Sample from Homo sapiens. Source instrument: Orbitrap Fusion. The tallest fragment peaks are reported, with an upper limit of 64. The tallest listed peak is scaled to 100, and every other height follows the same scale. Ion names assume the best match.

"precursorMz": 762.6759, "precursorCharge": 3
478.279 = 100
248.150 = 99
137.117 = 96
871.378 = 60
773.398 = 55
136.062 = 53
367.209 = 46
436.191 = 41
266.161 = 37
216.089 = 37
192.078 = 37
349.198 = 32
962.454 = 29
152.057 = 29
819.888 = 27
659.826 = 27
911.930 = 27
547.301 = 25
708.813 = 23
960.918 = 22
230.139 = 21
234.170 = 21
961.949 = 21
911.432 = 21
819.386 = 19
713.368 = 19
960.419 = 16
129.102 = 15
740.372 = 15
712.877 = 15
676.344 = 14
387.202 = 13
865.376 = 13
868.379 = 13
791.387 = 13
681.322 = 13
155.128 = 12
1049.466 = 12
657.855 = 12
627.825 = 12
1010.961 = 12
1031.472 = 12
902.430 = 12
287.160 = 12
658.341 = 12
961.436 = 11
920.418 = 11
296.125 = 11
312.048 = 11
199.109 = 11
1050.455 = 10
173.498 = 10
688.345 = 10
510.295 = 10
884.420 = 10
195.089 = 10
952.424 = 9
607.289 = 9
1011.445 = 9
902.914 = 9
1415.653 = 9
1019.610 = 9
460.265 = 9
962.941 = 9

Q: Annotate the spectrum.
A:
155.128  y(1) +K(+8)
478.279  y(4) +PPE
871.378  y(7) +PES(ph)
436.191  y(7)++
868.379  y(14)++
960.419  y(16)++ +PS
266.161  b(2) +EK(+8)
367.209  b(3) +T
1415.653  b(12)
137.117  y(1)-H2O
460.265  y(4)-H2O
547.301  y(5)-H3PO4
676.344  y(6)-H3PO4
773.398  y(7)-H3PO4
387.202  y(7)-H3PO4++
819.386  y(14)-H3PO4++
911.432  y(16)-H3PO4++
961.949  y(17)-H3PO4++
248.150  b(2)-H2O
349.198  b(3)-H2O
199.109  int. TP
234.170  int. PK(+8)
607.289  int. PK(+8)EED
819.888  y(14)-H3PO4++ isotope
911.930  y(16)-H3PO4++ isotope
960.918  y(16)++ isotope
961.436  y(16)++ 2nd isotope
962.454  y(17)-H3PO4++ isotope
962.941  y(17)-H3PO4++ 2nd isotope

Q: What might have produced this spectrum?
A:
#1 EK(+8)TPSPK(+8)EEDEEPES(ph)PPEK(+8) | confident, 99%

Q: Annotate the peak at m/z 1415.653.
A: What appears at m/z 1415.653 is b(12), namely the first 12 residues (EKTPSPKEEDEE), charge 1+.

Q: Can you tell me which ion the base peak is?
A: The annotation at m/z 478.279 is y(4), which stands for the last 4 residues (PPEK), charge 1+.